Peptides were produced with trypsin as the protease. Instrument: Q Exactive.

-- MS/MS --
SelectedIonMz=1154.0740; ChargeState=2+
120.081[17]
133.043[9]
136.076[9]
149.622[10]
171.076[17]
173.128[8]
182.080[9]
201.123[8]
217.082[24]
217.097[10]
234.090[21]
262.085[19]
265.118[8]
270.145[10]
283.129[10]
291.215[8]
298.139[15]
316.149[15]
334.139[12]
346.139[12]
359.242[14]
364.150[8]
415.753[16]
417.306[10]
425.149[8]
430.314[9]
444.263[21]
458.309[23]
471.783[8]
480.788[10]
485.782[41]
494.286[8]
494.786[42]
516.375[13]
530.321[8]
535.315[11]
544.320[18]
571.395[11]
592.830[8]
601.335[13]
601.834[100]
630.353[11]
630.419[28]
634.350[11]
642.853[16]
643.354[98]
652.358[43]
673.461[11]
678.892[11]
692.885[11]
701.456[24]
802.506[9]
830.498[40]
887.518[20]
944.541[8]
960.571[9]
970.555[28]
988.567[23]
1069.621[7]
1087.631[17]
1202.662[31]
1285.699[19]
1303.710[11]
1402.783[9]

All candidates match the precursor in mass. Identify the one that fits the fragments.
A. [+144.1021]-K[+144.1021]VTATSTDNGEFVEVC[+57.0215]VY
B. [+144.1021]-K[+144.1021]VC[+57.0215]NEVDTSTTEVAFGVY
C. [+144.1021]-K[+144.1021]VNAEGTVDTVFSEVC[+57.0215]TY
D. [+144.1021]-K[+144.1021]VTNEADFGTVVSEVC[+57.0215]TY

C: [+144.1021]-K[+144.1021]VNAEGTVDTVFSEVC[+57.0215]TY.

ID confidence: 0.99
Annotated peaks: 182.08 -> y1 +Y, 283.13 -> y2 +T, 417.31 -> b1 +[+144.1021]-K[+144.1021], 516.38 -> b2 +V, 630.42 -> b3 +N, 701.46 -> b4 +A, 830.50 -> b5 +E, 887.52 -> b6 +G, 988.57 -> b7 +T, 1087.63 -> b8 +V, 1202.66 -> b9 +D, 601.83 -> b9²⁺, 1303.71 -> b10 +T, 652.36 -> b10²⁺, 1402.78 -> b11 +V, 265.12 -> y2-H2O, 425.15 -> y3-H2O, 970.56 -> b7-H2O, 1069.62 -> b8-H2O, 592.83 -> b9-H2O²⁺, 1285.70 -> b10-H2O, 643.35 -> b10-H2O²⁺, 692.89 -> b11-H2O²⁺, 673.46 -> a4, 802.51 -> a5, 960.57 -> a7, 173.13 -> int(TV-CO), 201.12 -> int(TV), 217.08 -> int(DT), 234.09 -> int(C[+57.0215]T-CO), 262.09 -> int(C[+57.0215]T), 298.14 -> int(TVD-H2O), 316.15 -> int(TVD), 346.14 -> int(FSE-H2O), 364.15 -> int(FSE), 120.08 -> Imm-F, 133.04 -> Imm-C(cam), 136.08 -> Imm-Y